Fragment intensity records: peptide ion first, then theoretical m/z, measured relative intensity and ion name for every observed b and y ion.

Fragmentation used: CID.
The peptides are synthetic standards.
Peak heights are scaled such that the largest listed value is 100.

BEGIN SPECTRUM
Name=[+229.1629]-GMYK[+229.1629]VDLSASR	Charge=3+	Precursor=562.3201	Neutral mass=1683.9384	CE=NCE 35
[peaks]
175.119,3 <y1>
287.192,2 <b1>
418.232,2 <b2>
420.220,2 <y4>
469.780,8 <b4^2>
519.315,9 <b5^2>
533.304,47 <y5>
552.832,7 <y8^2>
576.828,100 <b6^2>
581.295,1 <b3>
633.370,9 <b7^2>
634.364,7 <y9^2>
648.331,3 <y6>
676.886,14 <b8^2>
699.884,3 <y10^2>
712.405,12 <b9^2>
747.400,6 <y7>
755.921,12 <b10^2>
END SPECTRUM

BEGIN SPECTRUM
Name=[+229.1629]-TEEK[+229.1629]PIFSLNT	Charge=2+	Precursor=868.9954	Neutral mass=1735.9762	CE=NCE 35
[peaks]
331.218,2 <b1>
347.193,1 <y3>
460.260,6 <b2>
522.310,3 <b5^2>
578.853,20 <b6^2>
581.293,1 <y5>
589.303,9 <b3>
639.369,2 <y9^2>
652.387,34 <b7^2>
695.903,44 <b8^2>
752.445,56 <b9^2>
791.430,8 <y7>
809.466,100 <b10^2>
946.561,14 <b4>
1148.688,7 <y8>
1156.698,7 <b6>
1277.730,5 <y9>
1303.766,2 <b7>
1390.798,1 <b8>
1406.773,1 <y10>
END SPECTRUM

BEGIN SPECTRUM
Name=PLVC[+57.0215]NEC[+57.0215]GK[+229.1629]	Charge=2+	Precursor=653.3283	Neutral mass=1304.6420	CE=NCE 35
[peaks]
211.144,14 <b2>
310.213,13 <b3>
361.689,4 <y4^2>
376.276,35 <y1>
418.710,4 <y5^2>
433.297,64 <y2>
470.243,20 <b4>
498.726,17 <y6^2>
548.260,28 <y7^2>
584.286,13 <b5>
593.328,100 <y3>
604.802,26 <y8^2>
713.329,17 <b6>
722.370,39 <y4>
836.413,51 <y5>
873.359,10 <b7>
930.381,6 <b8>
996.444,80 <y6>
1095.512,26 <y7>
1208.596,2 <y8>
END SPECTRUM

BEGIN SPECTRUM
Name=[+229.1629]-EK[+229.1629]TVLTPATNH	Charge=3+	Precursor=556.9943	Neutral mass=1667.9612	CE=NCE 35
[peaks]
270.120,4 <y2>
359.213,3 <b1>
371.167,3 <y3>
409.263,6 <b3^2>
426.732,1 <y8^2>
442.204,1 <y4>
458.797,14 <b4^2>
515.339,15 <b5^2>
539.257,13 <y5>
565.863,42 <b6^2>
614.389,2 <b7^2>
640.305,2 <y6>
649.908,22 <b8^2>
655.885,1 <y10^2>
700.432,34 <b9^2>
753.389,2 <y7>
757.453,100 <b10^2>
916.587,1 <b4>
1029.671,2 <b5>
1130.719,6 <b6>
END SPECTRUM

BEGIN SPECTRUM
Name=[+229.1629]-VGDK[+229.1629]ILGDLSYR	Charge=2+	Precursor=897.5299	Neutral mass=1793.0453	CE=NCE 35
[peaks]
329.239,6 <b1>
338.182,2 <y2>
386.260,3 <b2>
425.214,3 <y3>
501.287,40 <b3>
538.298,100 <y4>
542.860,3 <b6^2>
571.371,2 <b7^2>
628.884,22 <b8^2>
647.390,51 <y9^2>
653.325,6 <y5>
685.426,5 <b9^2>
704.904,4 <y10^2>
710.347,12 <y6>
728.942,10 <b10^2>
733.414,11 <y11^2>
810.474,12 <b11^2>
823.431,11 <y7>
858.545,12 <b4>
936.515,5 <y8>
971.629,10 <b5>
1084.713,12 <b6>
1141.734,5 <b7>
1256.761,92 <b8>
1293.773,39 <y9>
1369.846,3 <b9>
1408.800,2 <y10>
1456.878,3 <b10>
1465.821,12 <y11>
1619.941,8 <b11>
END SPECTRUM

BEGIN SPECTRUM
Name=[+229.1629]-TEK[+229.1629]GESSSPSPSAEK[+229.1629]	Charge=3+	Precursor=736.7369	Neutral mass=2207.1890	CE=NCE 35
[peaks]
331.218,3 <b1>
376.276,18 <y1>
380.724,15 <y5^2>
409.263,3 <b3^2>
424.240,2 <y6^2>
437.774,3 <b4^2>
460.260,6 <b2>
472.766,9 <y7^2>
502.295,33 <b5^2>
505.318,17 <y2>
516.282,2 <y8^2>
545.811,13 <b6^2>
559.798,1 <y9^2>
576.355,20 <y3>
589.327,23 <b7^2>
603.314,5 <y10^2>
632.843,63 <b8^2>
663.387,19 <y4>
667.836,3 <y11^2>
681.369,3 <b9^2>
696.346,5 <y12^2>
724.885,100 <b10^2>
760.440,73 <y5>
773.412,4 <b11^2>
816.928,17 <b12^2>
847.472,27 <y6>
852.446,5 <b13^2>
874.540,10 <b4>
916.968,19 <b14^2>
939.496,7 <y14^2>
944.525,61 <y7>
1003.582,5 <b5>
1031.557,12 <y8>
1090.615,2 <b6>
1118.589,9 <y9>
1177.646,5 <b7>
1205.621,12 <y10>
1264.678,12 <b8>
1391.685,2 <y12>
1448.763,7 <b10>
END SPECTRUM

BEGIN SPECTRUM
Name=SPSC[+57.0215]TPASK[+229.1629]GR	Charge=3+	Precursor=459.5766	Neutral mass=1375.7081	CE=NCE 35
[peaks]
175.119,4 <y1>
185.092,11 <b2>
232.140,1 <y2>
272.124,6 <b3>
338.719,4 <y4^2>
374.237,4 <y5^2>
422.764,36 <y6^2>
432.155,13 <b4>
473.288,26 <y7^2>
533.202,4 <b5>
553.303,48 <y8^2>
573.295,2 <b9^2>
589.398,14 <y3>
596.819,100 <y9^2>
601.805,6 <b10^2>
645.345,5 <y10^2>
END SPECTRUM

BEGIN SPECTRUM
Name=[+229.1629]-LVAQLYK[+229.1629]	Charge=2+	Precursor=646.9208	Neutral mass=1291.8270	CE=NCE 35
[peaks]
343.254,81 <b1>
376.276,100 <y1>
390.744,2 <y4^2>
426.263,2 <y5^2>
442.323,78 <b2>
513.360,76 <b3>
539.339,90 <y2>
641.418,18 <b4>
652.423,24 <y3>
754.502,54 <b5>
780.482,72 <y4>
851.519,91 <y5>
917.566,37 <b6>
950.587,86 <y6>
END SPECTRUM

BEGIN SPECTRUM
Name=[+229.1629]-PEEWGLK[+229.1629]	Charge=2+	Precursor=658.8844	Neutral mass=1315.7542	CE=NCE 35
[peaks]
376.276,49 <y1>
456.266,65 <b2>
489.360,15 <y2>
546.381,66 <y3>
585.308,100 <b3>
732.461,99 <y4>
771.387,31 <b4>
828.409,30 <b5>
861.503,63 <y5>
941.493,34 <b6>
990.546,10 <y6>
END SPECTRUM

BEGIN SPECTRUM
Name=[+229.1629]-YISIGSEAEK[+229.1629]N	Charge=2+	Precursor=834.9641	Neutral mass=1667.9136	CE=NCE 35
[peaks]
393.234,27 <b1>
490.319,13 <y2>
506.318,27 <b2>
538.793,1 <y8^2>
582.309,2 <y9^2>
593.350,27 <b3>
619.361,7 <y3>
638.851,1 <y10^2>
690.398,20 <y4>
706.434,19 <b4>
763.455,12 <b5>
768.937,100 <b10^2>
819.441,8 <y5>
850.487,6 <b6>
906.473,9 <y6>
963.494,38 <y7>
979.530,16 <b7>
1050.567,5 <b8>
1076.578,12 <y8>
1163.611,32 <y9>
1179.609,16 <b9>
1276.695,16 <y10>
END SPECTRUM

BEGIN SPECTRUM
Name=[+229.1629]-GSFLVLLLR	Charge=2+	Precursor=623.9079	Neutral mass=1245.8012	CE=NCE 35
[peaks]
175.119,2 <y1>
287.192,4 <b1>
288.203,6 <y2>
374.224,11 <b2>
401.287,4 <y3>
437.300,3 <y7^2>
514.371,17 <y4>
521.292,19 <b3>
613.440,11 <y5>
634.376,35 <b4>
726.524,16 <y6>
733.445,100 <b5>
846.529,93 <b6>
873.592,14 <y7>
959.613,68 <b7>
960.624,45 <y8>
1072.697,36 <b8>
END SPECTRUM

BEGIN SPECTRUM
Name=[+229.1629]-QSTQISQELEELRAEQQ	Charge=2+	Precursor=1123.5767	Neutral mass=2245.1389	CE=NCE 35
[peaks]
358.229,8 <b1>
445.261,5 <b2>
475.215,2 <y4>
546.308,7 <b3>
631.316,5 <y5>
674.367,29 <b4>
686.839,2 <y11^2>
730.355,7 <y12^2>
744.400,27 <y6>
786.897,29 <y13^2>
787.451,36 <b5>
873.442,25 <y7>
874.483,20 <b6>
886.473,37 <b13^2>
901.450,32 <y15^2>
921.992,10 <b14^2>
944.966,5 <y16^2>
986.513,51 <b15^2>
1002.485,20 <y8>
1050.542,100 <b16^2>
1131.584,10 <b8>
1244.668,19 <b9>
1372.670,7 <y11>
1373.711,20 <b10>
1459.702,37 <y12>
1502.754,19 <b11>
1572.786,15 <y13>
1615.838,7 <b12>
1700.845,5 <y14>
1771.939,10 <b13>
1801.893,7 <y15>
1888.925,12 <y16>
END SPECTRUM

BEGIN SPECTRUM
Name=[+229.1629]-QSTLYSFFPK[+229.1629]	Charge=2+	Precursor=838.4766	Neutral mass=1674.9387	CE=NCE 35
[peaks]
376.276,19 <y1>
427.752,1 <y5^2>
445.261,11 <b2>
473.328,100 <y2>
546.308,21 <b3>
616.350,1 <y8^2>
620.397,26 <y3>
659.393,34 <b4>
767.465,17 <y4>
822.456,29 <b5>
854.497,24 <y5>
909.488,20 <b6>
1017.561,32 <y6>
1056.556,23 <b7>
1130.645,10 <y7>
1203.625,55 <b8>
1231.692,8 <y8>
1300.677,1 <b9>
1318.724,1 <y9>
END SPECTRUM